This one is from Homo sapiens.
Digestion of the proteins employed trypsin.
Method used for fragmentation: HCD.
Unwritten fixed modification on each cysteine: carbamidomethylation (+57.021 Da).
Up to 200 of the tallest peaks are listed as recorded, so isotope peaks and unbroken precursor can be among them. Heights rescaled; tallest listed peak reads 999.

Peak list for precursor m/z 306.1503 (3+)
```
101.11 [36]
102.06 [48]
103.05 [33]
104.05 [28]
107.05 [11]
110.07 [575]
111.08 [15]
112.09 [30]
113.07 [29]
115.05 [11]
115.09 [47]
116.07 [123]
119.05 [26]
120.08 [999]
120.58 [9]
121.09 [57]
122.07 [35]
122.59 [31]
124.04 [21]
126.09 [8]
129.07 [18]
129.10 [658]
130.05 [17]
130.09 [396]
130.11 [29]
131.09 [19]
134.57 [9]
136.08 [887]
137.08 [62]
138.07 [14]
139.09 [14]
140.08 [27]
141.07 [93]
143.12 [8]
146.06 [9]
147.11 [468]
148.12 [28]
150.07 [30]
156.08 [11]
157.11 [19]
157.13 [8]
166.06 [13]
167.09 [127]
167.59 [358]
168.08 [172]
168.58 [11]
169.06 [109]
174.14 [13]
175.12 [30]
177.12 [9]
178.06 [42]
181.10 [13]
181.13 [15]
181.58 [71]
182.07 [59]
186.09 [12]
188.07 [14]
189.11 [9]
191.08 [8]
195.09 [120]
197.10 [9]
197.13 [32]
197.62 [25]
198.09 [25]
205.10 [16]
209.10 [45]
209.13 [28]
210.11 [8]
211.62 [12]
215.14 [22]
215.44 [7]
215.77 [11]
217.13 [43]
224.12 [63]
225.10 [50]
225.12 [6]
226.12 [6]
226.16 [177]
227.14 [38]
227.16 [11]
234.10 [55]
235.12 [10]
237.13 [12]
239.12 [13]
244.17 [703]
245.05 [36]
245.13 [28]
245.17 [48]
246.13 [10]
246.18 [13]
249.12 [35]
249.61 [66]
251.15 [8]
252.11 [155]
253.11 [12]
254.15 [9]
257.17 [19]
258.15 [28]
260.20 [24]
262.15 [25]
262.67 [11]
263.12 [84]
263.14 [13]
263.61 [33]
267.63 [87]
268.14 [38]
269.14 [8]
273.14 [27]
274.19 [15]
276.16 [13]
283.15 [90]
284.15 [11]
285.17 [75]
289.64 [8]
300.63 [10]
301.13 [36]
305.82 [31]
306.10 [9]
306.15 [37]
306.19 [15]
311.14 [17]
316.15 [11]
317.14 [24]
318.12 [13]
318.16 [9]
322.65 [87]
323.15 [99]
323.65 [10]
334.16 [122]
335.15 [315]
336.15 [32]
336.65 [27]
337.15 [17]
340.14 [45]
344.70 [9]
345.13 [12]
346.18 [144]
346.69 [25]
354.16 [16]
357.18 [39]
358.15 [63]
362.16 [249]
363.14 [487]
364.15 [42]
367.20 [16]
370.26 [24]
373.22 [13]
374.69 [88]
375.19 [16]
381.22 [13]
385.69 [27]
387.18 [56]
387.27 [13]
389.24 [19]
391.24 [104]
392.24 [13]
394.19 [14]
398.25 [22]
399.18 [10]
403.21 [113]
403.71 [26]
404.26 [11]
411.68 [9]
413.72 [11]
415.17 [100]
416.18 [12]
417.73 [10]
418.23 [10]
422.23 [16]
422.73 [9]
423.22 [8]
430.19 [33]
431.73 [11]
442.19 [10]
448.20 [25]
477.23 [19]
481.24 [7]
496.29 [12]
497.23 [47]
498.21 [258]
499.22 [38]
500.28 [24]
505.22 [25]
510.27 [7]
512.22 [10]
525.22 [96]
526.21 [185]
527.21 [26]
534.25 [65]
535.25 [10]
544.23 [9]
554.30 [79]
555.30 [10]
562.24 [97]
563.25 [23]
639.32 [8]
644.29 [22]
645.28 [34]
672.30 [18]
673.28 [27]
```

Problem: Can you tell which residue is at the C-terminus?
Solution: It is lysine (K).

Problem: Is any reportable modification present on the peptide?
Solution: Yes. Mods: cyclisation to pyroglutamate on the N-terminus.

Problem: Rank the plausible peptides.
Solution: {"(-17.03)-QGGHYFPK": "very high, 99%"}

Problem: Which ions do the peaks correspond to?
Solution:
120.08 Imm-F
136.08 Imm-Y
244.17 y2
129.10 y1-H2O
110.07 Imm-H
363.14 b4
147.11 y1
130.09 y1-NH3
335.15 a4
498.21 a5
526.21 b5
226.16 y2-H2O
252.11 int. GGH
346.18 y5²⁺
167.09 int. GH-CO
195.09 int. GH
403.21 y7²⁺
169.06 b2
391.24 y3
415.17 int. GGHY
141.07 a2
283.15 int. YF-CO
374.69 y6²⁺
554.30 y4
358.15 int. GHY
137.08 Imm-Y M+1
182.07 b4²⁺
121.09 Imm-F M+1
245.17 y2 M+1
217.13 int. FP-CO
364.15 b4 M+1
227.14 y2-NH3
499.22 a5 M+1
306.15 prec³⁺
101.11 Imm-K
301.13 int. HY
645.28 a6
336.15 a4 M+1
122.59 y2²⁺
130.11 y1-H2O M+1
148.12 y1 M+1
245.13 int. FP
673.28 b6
273.14 int. HY-CO
403.71 y7²⁺ M+1
527.21 b5 M+1
198.09 a3
448.20 int. HYF
505.22 int. GHYF
346.69 y5²⁺ M+1
131.09 y1-NH3 M+1
311.14 int. YF
337.15 b6²⁺
111.08 Imm-H M+1
392.24 y3 M+1
373.22 y3-H2O
416.18 int. GGHY M+1
253.11 int. GGH M+1
345.13 b4-H2O
115.05 int. GG
284.15 int. YF-CO M+1
227.16 y2-H2O M+1
269.14 y4-NH3²⁺